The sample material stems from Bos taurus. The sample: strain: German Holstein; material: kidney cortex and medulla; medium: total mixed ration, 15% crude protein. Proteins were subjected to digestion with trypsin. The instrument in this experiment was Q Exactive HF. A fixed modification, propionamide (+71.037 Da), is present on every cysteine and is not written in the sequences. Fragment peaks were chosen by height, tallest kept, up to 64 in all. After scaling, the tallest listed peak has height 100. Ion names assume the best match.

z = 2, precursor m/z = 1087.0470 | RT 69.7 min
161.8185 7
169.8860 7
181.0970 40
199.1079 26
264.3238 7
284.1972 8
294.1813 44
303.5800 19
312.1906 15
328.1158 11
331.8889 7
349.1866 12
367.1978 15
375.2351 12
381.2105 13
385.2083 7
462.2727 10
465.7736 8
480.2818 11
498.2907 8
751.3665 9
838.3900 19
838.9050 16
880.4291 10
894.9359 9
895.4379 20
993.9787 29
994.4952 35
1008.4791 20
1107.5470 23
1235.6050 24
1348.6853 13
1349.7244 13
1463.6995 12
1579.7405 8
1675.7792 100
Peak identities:
- y3+, 375.2351
- y6+, 751.3665
- y7+, 880.4291
- y8+, 1008.4791
- y9+, 1107.5470
- y10+, 1235.6050
- y11+, 1348.6853
- y12+, 1463.6995
- y14+, 1675.7792
- y14++, 838.3900
- y15++, 894.9359
- y17++, 993.9787
- b4+, 385.2083
- b5+, 498.2907
- b4-H2O+, 367.1978
- b5-H2O+, 480.2818
- int PT-H2O, 181.0970
- int PT, 199.1079
- int PTL-H2O, 294.1813
- int PTL, 312.1906
- int PDD, 328.1158
- y15++ isotope, 895.4379
Candidate: SVPTLPDDIQVQENFDLSR
Reliability: secure
Molecular formula: C94H149N25O34
Precursor error: +4.4 ppm
Neutral mass: 2172.079 Da
Residues the ladder does not order: S1-V2, P3-T4, P6-D7, N14-D16, L17-R19